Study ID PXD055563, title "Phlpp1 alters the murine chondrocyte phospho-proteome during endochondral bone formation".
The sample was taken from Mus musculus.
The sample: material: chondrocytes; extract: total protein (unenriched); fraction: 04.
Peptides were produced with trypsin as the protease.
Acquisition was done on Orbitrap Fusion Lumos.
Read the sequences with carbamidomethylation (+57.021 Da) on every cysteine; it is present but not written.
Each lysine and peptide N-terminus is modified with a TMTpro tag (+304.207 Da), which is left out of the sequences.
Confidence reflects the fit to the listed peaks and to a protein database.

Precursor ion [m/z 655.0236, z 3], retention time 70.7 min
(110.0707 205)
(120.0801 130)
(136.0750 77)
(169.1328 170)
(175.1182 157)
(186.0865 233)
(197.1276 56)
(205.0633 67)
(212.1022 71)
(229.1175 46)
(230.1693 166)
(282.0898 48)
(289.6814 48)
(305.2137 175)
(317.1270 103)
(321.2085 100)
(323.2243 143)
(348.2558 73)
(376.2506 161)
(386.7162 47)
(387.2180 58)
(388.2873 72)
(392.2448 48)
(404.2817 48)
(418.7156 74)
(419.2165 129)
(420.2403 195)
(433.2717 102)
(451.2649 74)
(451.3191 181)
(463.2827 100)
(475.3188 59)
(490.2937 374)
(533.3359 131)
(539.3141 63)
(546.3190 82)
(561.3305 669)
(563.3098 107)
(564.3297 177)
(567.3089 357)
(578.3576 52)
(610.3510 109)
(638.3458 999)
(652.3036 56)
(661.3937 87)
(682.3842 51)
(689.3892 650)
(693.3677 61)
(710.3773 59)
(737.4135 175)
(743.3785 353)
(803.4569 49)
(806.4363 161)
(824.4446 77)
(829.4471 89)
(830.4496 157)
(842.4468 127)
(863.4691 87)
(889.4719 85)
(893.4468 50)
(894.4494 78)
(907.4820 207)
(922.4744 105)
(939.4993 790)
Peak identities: 175.12 is y1 +R | 743.38 is y7 | 842.45 is y8 +V | 939.50 is y9 +P | 420.24 is b1 +D | 567.31 is b2 +F | 638.35 is b3 +A | 737.41 is b4 +V | 824.44 is b5 +S | 922.47 is y9-NH3 | 806.44 is b5-H2O | 907.48 is b6-H2O | 392.24 is a1 | 539.31 is a2 | 610.35 is a3 | 169.13 is internal VP-CO | 197.13 is internal VP | 110.07 is imm. H | 120.08 is imm. F | 305.21 is tag ion
Peptide call: DFAVSTVPVSGSSHLR (confidence 0.99)
Modified residues: only the fixed ones | Mass error: -0.3 ppm | Matched intensity: 46% | Cleavages seen: 9 of 15 | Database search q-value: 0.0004 | Order taken from the database: T6-V7, S10-L15